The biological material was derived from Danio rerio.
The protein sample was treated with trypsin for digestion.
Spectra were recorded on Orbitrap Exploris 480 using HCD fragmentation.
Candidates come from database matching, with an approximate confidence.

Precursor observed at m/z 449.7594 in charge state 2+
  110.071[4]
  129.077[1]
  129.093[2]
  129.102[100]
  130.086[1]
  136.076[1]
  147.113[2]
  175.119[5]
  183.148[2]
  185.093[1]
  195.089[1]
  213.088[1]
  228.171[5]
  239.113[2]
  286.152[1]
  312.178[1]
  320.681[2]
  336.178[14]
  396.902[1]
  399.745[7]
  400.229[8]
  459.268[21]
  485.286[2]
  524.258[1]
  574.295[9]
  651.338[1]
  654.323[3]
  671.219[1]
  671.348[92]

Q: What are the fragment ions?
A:
mz,ion
671.348,y6
459.268,y4
336.178,y6^2
574.295,y5
400.229,y7^2
228.171,b2
175.119,y1
654.323,y6-NH3
286.152,y2-NH3
213.088,int(PD)
185.093,int(PD-CO)

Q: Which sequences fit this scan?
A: VKPDGVQR, 0.99

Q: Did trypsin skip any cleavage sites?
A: No, none.

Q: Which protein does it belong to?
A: Nucleoside diphosphate kinase 3 (nme3, Q9PTF3), residues 28 to 35 (shared; other genes: 3).